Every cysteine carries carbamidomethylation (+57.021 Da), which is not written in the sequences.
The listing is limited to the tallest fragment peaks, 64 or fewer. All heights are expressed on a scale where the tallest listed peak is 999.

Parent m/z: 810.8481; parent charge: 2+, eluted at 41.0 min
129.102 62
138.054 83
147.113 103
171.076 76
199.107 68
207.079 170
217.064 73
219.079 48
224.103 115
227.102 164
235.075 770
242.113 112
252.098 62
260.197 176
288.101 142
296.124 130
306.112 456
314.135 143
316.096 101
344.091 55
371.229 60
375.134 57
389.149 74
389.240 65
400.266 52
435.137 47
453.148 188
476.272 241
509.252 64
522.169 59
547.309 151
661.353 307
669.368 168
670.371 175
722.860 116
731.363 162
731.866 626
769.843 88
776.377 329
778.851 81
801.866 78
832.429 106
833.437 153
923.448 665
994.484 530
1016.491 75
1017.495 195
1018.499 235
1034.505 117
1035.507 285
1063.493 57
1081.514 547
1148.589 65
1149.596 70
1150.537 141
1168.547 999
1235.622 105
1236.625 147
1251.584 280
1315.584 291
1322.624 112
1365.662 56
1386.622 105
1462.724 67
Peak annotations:
mz,ion
129.10,y1-H2O
147.11,y1
171.08,b2-CH4SO
207.08,a2
217.06,b2-H2O
219.08,int. AM[+15.9949]
235.08,b2
242.11,b3-CH4SO
260.20,y2
288.10,b3-H2O
306.11,b3
371.23,y3-H2O
389.15,b4-CH4SO
389.24,y3
435.14,b4-H2O
453.15,b4
476.27,y4
522.17,b5-H2O
547.31,y5
661.35,y6
776.38,y7
778.85,precursor-CH4SO 2+
923.45,y8
994.48,y9
1081.51,y10
1150.54,y11-H2O
1168.55,y11
1251.58,y12-CH4SO
1315.58,y12
1322.62,y13-CH4SO
1386.62,y13
ID: M[+15.9949]SAM[+15.9949]SSAFDNASELK, probability 0.99
Formula: C65H105N17O27S2
Error: +0.6 ppm
Intensity explained: 64%
Neutral mass: 1619.682 Da

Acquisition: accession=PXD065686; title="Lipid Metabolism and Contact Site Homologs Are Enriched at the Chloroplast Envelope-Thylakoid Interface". The sample material stems from Lathyrus oleraceus. The protein sample was treated with trypsin for digestion. Tandem mass spectra were obtained on Orbitrap Eclipse.